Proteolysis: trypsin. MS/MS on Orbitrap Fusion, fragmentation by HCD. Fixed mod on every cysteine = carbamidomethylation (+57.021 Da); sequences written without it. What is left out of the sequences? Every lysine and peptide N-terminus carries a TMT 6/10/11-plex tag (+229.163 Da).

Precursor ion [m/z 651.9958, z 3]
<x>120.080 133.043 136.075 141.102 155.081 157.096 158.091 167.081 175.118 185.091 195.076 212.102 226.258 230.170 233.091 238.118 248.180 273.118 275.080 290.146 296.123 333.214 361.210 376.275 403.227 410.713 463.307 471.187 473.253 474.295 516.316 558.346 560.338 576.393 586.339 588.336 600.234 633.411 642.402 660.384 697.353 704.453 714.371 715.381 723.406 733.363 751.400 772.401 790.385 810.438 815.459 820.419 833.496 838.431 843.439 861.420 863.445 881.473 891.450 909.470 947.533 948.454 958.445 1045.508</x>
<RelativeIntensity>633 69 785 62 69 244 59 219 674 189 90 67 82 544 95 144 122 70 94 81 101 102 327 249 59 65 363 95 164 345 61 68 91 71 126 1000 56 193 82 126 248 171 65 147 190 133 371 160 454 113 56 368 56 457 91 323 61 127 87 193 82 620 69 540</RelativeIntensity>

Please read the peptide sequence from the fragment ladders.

The precursor is at m/z 651.9958, its charge is 3+, and its neutral mass is 1952.966 Da.

y ladder as read from the C-terminus, with water plus a proton (19.018) as the base:
y1 175.118: +156.100 = R
y2 290.146: +115.028 = D
y3 403.227: +113.081 = L/I
y4 516.316: +113.089 = L/I
y6 733.363: +217.047 = a gap (could be C(+57.02) + G, in either order)
y7 790.385: +57.022 = G
y8 861.420: +71.035 = A
y9 948.454: +87.034 = S
y10 1045.508: +97.054 = P
Between the last y ion and the whole peptide (MH+): 908.46 = a gap (residues unknown)

The b ions, taken from the N-terminus, build up from a proton (1.007):
b1 361.210: +360.203 = M with the terminal +229.16
b2 474.295: +113.085 = L/I
b3 588.336: +114.041 = N
b4 751.400: +163.064 = Y
b5 838.431: +87.031 = S
b6 909.470: +71.039 = A

Combined: MLNYSAPSAG<gap 217.047>LLDR. These steps give only the mass of each gap. Read L as L or I.

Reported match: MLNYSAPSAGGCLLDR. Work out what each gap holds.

217.047: GC[Carbamidomethyl], 217.052 by calculation
Total: 1952.965 Da calculated, 1952.966 Da from the precursor.

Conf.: 99%
What each peak is:
133.04 C(cam) immonium
136.08 Y immonium
157.10 int(PS-CO)
158.09 y1-NH3
167.08 int(PS-H2O)
175.12 y1
185.09 int(PS)
230.17 tag ion
273.12 y2-NH3
275.08 int(GGC)
290.15 y2
333.21 a1
361.21 b1
403.23 y3
474.30 b2
516.32 y4
560.34 a3
588.34 b3
723.41 a4
733.36 y6
751.40 b4
790.39 y7
810.44 a5
820.42 b5-H2O
838.43 b5
861.42 y8
881.47 a6
891.45 b6-H2O
909.47 b6
948.45 y9
1045.51 y10